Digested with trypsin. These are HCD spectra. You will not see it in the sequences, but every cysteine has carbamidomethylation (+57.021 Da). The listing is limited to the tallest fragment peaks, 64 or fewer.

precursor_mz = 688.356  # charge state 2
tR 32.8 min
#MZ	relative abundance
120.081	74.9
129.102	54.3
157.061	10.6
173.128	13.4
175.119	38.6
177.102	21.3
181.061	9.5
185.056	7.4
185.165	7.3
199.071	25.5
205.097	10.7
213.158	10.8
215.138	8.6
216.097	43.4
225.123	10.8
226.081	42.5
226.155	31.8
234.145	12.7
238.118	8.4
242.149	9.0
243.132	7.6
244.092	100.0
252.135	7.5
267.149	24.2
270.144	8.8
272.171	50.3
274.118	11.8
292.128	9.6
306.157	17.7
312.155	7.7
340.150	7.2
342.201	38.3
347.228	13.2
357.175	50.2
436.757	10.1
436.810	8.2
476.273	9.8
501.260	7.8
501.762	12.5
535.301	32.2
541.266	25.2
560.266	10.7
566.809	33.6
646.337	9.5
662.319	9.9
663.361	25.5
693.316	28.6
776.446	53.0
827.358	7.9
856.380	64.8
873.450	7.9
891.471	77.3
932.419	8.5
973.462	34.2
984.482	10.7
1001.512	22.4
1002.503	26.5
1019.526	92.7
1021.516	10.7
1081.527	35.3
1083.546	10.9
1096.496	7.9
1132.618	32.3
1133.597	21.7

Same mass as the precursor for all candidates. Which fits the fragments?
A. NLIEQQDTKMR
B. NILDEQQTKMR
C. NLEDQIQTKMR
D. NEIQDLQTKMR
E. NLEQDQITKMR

NEIQDLQTKMR, candidate D. Count the b and y ions that match: 3 for A, 4 for B, 7 for C, 11 for D and 7 for E.

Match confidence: highly likely
What each peak is:
175.12 y(1)+
306.16 y(2)+
535.30 y(4)+
663.36 y(5)+
776.45 y(6)+
891.47 y(7)+
1019.53 y(8)+
1132.62 y(9)+
566.81 y(9)++
244.09 b(2)+
357.18 b(3)+
646.34 y(5)-NH3+
873.45 y(7)-H2O+
1001.51 y(8)-H2O+
1002.50 y(8)-NH3+
501.26 y(8)-H2O++
226.08 b(2)-H2O+
340.15 b(3)-NH3+
216.10 a(2)+
215.14 internal EI-CO
225.12 internal EI-H2O
242.15 internal IQ
243.13 internal EI